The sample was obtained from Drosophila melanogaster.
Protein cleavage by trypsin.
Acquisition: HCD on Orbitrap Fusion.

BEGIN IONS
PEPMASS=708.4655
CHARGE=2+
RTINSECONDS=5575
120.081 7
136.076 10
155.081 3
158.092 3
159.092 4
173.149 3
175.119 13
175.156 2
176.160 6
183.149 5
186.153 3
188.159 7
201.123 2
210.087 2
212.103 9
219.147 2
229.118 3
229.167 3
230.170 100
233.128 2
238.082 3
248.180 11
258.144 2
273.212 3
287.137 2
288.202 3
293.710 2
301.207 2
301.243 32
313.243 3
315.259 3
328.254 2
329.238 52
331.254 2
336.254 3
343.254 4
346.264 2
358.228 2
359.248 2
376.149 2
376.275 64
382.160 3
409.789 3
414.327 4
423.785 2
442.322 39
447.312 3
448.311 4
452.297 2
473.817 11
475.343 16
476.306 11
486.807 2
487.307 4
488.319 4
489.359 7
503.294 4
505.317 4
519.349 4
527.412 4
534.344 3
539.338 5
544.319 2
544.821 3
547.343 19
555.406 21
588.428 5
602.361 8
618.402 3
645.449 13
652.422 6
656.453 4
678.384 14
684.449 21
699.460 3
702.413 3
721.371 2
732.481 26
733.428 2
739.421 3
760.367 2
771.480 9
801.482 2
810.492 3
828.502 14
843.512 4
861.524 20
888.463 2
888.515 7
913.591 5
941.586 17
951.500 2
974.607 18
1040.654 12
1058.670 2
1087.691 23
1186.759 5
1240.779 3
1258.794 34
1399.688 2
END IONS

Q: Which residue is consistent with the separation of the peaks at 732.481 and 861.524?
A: Delta = 129.043; match: glutamate (E) (residue mass 129.043).

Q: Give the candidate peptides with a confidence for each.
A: [+229.1629]-VLLESGLVK[+229.1629] (secure)

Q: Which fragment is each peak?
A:
intact tag: 230.170
internal-SGL: 258.144
a1+: 301.243
b1+: 329.238
y5-NH3++: 358.228
y1-NH3+: 359.248
y1+: 376.275
a2+: 414.327
b2+: 442.322
y2+: 475.343
a3+: 527.412
b3+: 555.406
y3+: 588.428
y4+: 645.449
a4+: 656.453
b4+: 684.449
precursor-H2O++: 699.460
y5+: 732.481
b5+: 771.480
b6-H2O+: 810.492
b6+: 828.502
y6-H2O+: 843.512
y6+: 861.524
a7+: 913.591
b7+: 941.586
y7+: 974.607
b8+: 1040.654
y8+: 1087.691

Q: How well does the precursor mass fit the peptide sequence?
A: The computed m/z is 708.4655; the error is therefore 0.0 ppm.

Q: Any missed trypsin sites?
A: None present.